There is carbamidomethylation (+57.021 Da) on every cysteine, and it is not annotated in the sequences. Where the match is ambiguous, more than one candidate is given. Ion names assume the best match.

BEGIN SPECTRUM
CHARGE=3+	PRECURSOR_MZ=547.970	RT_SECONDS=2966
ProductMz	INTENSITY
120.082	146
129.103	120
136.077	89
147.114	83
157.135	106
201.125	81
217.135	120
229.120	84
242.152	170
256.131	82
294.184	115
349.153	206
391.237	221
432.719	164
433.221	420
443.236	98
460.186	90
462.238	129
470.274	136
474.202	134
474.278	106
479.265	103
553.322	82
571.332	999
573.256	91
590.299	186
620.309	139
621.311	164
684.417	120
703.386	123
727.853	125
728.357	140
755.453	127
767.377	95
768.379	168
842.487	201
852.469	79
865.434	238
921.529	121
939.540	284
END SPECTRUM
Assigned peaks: 129.103 (y(1)-H2O), 136.077 (immonium Y), 147.114 (y(1)), 242.152 (b(2)), 256.131 (internal PSA), 294.184 (internal PPV), 349.153 (internal QGY), 462.238 (b(4)), 470.274 (y(9)++), 474.278 (y(4)), 571.332 (y(5)), 590.299 (b(5)), 684.417 (y(6)), 703.386 (b(6)), 755.453 (y(7)), 842.487 (y(8)), 921.529 (y(9)-H2O), 939.540 (y(9))
Suggested sequence: LQGYQLPSALPPVMK
Posterior probability: 90%
Alternative assignments: n/a
Modified residues: none
Calculated mass: 1640.8960 Da
Protein match: Intersectin-1 (ITSN1, Q15811)
Location: 89-103
Measured neutral mass: 1640.888 Da

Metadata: The specimen is from Homo sapiens. Enzyme used for proteolysis: trypsin. Frag. method: HCD.